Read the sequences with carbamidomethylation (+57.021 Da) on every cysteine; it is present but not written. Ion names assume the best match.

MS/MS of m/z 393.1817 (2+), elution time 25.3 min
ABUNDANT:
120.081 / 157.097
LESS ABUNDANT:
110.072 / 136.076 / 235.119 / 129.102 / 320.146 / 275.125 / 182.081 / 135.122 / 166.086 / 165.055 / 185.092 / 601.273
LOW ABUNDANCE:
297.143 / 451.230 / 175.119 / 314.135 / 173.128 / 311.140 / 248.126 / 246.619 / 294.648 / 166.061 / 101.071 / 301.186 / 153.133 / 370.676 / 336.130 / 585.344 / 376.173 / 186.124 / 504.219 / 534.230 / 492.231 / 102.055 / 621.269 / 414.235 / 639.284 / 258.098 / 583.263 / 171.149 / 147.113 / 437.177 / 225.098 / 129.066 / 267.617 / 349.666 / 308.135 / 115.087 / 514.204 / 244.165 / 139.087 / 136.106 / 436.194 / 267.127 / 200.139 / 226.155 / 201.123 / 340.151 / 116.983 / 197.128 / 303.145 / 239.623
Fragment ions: y1 (166.086), y4 (504.219), y5 (601.273), y6 2+ (349.666), b2 (185.092), y5-H2O (583.263), a2 (157.097), int PHSN (436.194), H immonium (110.072), F immonium (120.081)
Top hit: SPPHSNF (confidence 0.65)
Neutral mass: 784.349 Da

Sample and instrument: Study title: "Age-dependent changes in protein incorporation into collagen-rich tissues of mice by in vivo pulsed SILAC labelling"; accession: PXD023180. The sample originates from Mus musculus. Sample details: treatment: pulsed SILAC heavy lysine diet. The sample was digested using trypsin. The data were collected using HCD fragmentation.